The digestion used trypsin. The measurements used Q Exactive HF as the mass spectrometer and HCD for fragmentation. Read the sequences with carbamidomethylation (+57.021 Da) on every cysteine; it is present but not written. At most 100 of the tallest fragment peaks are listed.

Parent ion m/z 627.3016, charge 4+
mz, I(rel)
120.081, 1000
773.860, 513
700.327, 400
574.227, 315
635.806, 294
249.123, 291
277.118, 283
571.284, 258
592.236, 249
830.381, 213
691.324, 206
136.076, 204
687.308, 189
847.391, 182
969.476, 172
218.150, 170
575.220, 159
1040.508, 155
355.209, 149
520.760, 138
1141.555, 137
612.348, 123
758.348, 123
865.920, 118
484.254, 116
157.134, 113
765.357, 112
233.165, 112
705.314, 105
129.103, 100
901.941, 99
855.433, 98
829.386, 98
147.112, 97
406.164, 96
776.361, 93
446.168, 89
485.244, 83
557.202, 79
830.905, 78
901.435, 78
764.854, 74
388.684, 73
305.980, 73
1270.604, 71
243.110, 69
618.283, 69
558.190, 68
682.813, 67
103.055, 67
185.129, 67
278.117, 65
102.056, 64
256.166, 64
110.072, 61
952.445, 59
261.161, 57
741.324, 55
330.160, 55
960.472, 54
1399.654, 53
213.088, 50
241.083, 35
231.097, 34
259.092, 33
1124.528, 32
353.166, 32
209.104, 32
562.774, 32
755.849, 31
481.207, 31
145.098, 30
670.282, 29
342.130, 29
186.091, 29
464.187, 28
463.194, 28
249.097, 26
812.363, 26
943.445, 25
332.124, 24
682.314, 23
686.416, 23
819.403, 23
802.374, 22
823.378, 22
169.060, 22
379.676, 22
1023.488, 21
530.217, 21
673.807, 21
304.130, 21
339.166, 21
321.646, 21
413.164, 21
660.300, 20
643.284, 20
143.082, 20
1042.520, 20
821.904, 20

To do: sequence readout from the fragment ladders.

The precursor sits at m/z 627.3016 with charge 4+, so the neutral mass is 2505.177 Da.

Stepping through the y ions from the C-terminus, beginning from water plus a proton (19.018):
y1 147.112: +128.094 = K
y2 218.150: +71.038 = A
y3 355.209: +137.059 = H
y4 484.254: +129.045 = E
y5 612.348: +128.094 = K
y7 855.433: +243.085 = perhaps D + Q, or E + N, or G + W (order unknown)
y8 969.476: +114.043 = N
y9 1040.508: +71.032 = A
y10 1141.555: +101.047 = T
y11 1270.604: +129.049 = E
y12 1399.654: +129.050 = E
Remaining mass between the last y ion and MH+: 1106.53 = a gap of unknown composition

b ladder from the N-terminus, baseline proton = 1.007:
b ion 592.236: +591.229 = a gap of unknown composition
b ion 705.314: +113.078 = L/I
b ion 776.361: +71.047 = A
b ion 847.391: +71.030 = A
b ion 960.472: +113.081 = L/I

The complement of y 1399.654 lies 147.07 from b 960.472: F

Sequence with mass gaps: {591.229}LAALFEETAN{243.085}KEHAK. L is written for L/I.

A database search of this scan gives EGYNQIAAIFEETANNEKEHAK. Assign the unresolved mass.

EGYNQ weighs 591.229, for the gap of 591.229.
NE weighs 243.086, for the gap of 243.085.
Whole peptide: calculated 2505.177 Da, measured 2505.177.

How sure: 0.99
Annotated peaks: y(1) at 147.112 | y(2) at 218.150 | y(3) at 355.209 | y(4) at 484.254 | y(5) at 612.348 | y(7) at 855.433 | y(8) at 969.476 | y(8)²⁺ at 485.244 | y(9) at 1040.508 | y(9)²⁺ at 520.760 | y(10) at 1141.555 | y(10)²⁺ at 571.284 | y(11) at 1270.604 | y(11)²⁺ at 635.806 | y(12) at 1399.654 | y(12)²⁺ at 700.327 | y(13)²⁺ at 773.860 | y(15)²⁺ at 865.920 | y(16)²⁺ at 901.435 | b(5) at 592.236 | b(6) at 705.314 | b(7) at 776.361 | b(8) at 847.391 | b(9) at 960.472 | y(1)-H2O at 129.103 | y(8)-NH3 at 952.445 | y(9)-NH3 at 1023.488 | y(10)-NH3 at 1124.528 | y(10)-NH3²⁺ at 562.774 | y(12)-H2O²⁺ at 691.324 | y(13)-H2O²⁺ at 764.854 | y(13)-NH3²⁺ at 765.357 | b(2)-H2O at 169.060 | b(3)-H2O at 332.124 | b(4)-H2O at 446.168 | b(5)-H2O at 574.227 | b(6)-H2O at 687.308 | b(7)-H2O at 758.348 | b(8)-H2O at 829.386 | b(9)-NH3 at 943.445 | a(1) at 102.056 | a(8) at 819.403 | internal AA at 143.082 | internal IA-CO at 157.134 | internal IA at 185.129 | internal HA at 209.104 | internal ET-H2O at 213.088 | internal ET at 231.097 | internal IF-CO at 233.165 | internal EE-H2O at 241.083 | internal NQ at 243.110 | internal FE-CO at 249.123 | internal IAA at 256.166 | internal EE at 259.092 | internal IF at 261.161 | internal FE at 277.118 | internal FEE at 406.164 | internal GYNQ at 463.194 | H immonium at 110.072 | F immonium at 120.081 | Y immonium at 136.076 | y(16)²⁺ isotope at 901.941